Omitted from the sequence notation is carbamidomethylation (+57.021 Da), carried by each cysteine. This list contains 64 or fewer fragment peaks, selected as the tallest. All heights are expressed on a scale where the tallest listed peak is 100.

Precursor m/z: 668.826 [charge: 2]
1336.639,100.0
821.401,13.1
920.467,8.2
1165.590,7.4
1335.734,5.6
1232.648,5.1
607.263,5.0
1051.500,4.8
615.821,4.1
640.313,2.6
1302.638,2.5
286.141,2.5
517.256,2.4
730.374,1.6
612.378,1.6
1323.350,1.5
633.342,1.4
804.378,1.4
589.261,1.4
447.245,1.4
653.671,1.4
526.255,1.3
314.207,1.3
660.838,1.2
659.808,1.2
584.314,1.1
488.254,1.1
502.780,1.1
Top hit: GDIMVK(+86.04)CYHK (confidence 0.90)
Modified residues: hydroxyisobutyrylation on K6; Formula: C58H93N15O17S2; Monoisotopic mass: 1335.6315 Da; Intensity explained: 77%; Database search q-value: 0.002; From protein: Tensin-3 (Tns3, Q5SSZ5); Residues: 238-247; Protein's organism: Mus musculus; Residues the ladder does not order: D2-I3, C7-K10
Peak annotations: b3 = 286.14 | y7^2 = 526.26 | y4 = 607.26 | y9^2 = 640.31 | prec-H2O^2 = 659.81 | b6 = 730.37 | y5-NH3 = 804.38 | y5 = 821.40 | y6 = 920.47 | y7 = 1051.50 | prec = 1336.64

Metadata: Biological source: Mus musculus. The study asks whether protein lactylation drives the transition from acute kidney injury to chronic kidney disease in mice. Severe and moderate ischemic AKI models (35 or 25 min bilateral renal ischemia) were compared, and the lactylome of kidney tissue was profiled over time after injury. Sample conditions: material: kidney. Proteins were proteolysed with trypsin. The mass spectrometer was timsTOF Pro. These are deconvoluted peaks, so an ion of higher charge, the precursor included, can appear at its 1+ m/z.